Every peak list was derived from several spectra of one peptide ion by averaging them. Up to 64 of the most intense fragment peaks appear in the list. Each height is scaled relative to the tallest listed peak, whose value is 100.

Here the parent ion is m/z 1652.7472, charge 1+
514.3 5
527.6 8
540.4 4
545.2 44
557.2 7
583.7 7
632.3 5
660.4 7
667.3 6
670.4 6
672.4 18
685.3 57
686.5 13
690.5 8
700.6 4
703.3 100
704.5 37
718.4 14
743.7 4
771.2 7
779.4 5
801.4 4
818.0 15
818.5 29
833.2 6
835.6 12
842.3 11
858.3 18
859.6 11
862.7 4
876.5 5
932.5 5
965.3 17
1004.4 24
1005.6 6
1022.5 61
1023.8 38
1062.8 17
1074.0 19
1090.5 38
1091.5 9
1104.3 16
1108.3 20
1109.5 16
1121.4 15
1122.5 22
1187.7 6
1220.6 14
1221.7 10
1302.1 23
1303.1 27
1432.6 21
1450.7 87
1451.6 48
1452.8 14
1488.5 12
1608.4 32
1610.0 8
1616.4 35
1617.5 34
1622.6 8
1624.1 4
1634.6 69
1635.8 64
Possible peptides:
* SDVMVVGFDGTPDGEK, 0.99
Mods: none; Elemental formula: C70H109N17O27S; Calculated monoisotopic mass: 1651.7400 Da; From protein: Ribose import binding protein RbsB (rbsB, P02925); Organism: Escherichia coli; Order not shown by the fragments: S1-D2, V3-M4, G10-T11, P12-K16
Annotated peaks:
545.2  y5
685.3  y7-H2O
703.3  y7
818.5  y8
835.6  b8
932.5  b9-H2O
965.3  y9
1004.4  y10-H2O
1005.6  y10-H2O M+1
1022.5  y10
1090.5  b11-H2O
1091.5  b11-H2O M+1
1108.3  b11
1109.5  b11 M+1
1121.4  y11
1220.6  y12
1221.7  y12 M+1
1432.6  y14-H2O
1450.7  y14
1451.6  y14 M+1
1488.5  b15-H2O
1634.6  p-H2O

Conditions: This one is from Escherichia coli. For these spectra the fragmentation method was CID. Fragment m/z values are accurate only to about 0.5.